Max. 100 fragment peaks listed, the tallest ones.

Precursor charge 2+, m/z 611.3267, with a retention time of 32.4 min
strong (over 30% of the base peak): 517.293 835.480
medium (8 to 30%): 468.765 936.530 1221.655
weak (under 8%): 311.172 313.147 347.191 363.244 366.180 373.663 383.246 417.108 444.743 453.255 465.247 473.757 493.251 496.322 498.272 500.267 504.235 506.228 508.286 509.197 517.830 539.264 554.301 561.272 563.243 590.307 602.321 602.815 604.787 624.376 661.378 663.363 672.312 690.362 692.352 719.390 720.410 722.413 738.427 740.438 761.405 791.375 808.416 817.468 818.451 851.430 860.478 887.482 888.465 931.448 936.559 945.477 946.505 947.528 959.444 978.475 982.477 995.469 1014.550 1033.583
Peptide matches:
1. GMPTPNQIHVK | 99%
Molecular formula: C53H88N16O15S
Calculated mass: 1220.6336 Da
Share of listed intensity explained: 57%
Bonds covered: 7 of 10
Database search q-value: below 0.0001
Species: Flavobacterium johnsoniae
Order not shown by the fragments: G1-M2, H9-K11
Peak assignments: [(383.246, "y3"), (468.765, "y8++"), (493.251, "int NQIH"), (496.322, "y4"), (508.286, "y9-H2O++"), (517.293, "y9++"), (590.307, "int PNQIH"), (602.321, "p-H2O++"), (602.815, "p-NH3++"), (624.376, "y5"), (738.427, "y6"), (818.451, "y7-NH3"), (835.480, "y7"), (936.530, "y8"), (959.444, "b9-NH3"), (1033.583, "y9")]

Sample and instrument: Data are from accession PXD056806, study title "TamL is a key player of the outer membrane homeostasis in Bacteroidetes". The sample was prepared from Flavobacterium johnsoniae. The peptides come from proteins digested with trypsin. The data come from timsTOF Pro.